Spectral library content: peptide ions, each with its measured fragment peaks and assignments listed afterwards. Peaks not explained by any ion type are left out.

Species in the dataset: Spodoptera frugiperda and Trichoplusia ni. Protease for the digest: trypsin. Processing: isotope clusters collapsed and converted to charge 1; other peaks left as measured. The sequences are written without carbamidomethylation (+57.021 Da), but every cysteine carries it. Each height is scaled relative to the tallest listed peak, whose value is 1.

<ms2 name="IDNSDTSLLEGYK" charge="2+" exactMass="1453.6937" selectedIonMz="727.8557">
<mz>367.198 229.118 201.124 147.113 496.242 609.328 129.102 910.490 136.076 809.443 1025.516 1112.550 130.087 202.082 1341.618 722.410 1226.586 478.230 230.077 317.108 310.176 243.134 1324.596 174.087 215.139 300.154</mz>
<ab>1.000 0.973 0.866 0.860 0.789 0.781 0.716 0.691 0.669 0.555 0.527 0.446 0.446 0.396 0.394 0.355 0.335 0.294 0.283 0.237 0.224 0.220 0.214 0.196 0.164 0.163</ab>
<assignment>"y3" "b2" "a2" "y1" "y4" "y5" "y1-H2O" "y8" "imm. Y" "y7" "y9" "y10" "y1-NH3" "int. NS" "y12" "y6" "y11" "y4-H2O" "int. DN" "int. DNS" "y2" "int. LE" "y12-NH3" "int. NS-CO" "int. LE-CO" "int. LEG"</assignment>
</ms2>
ID confidence: high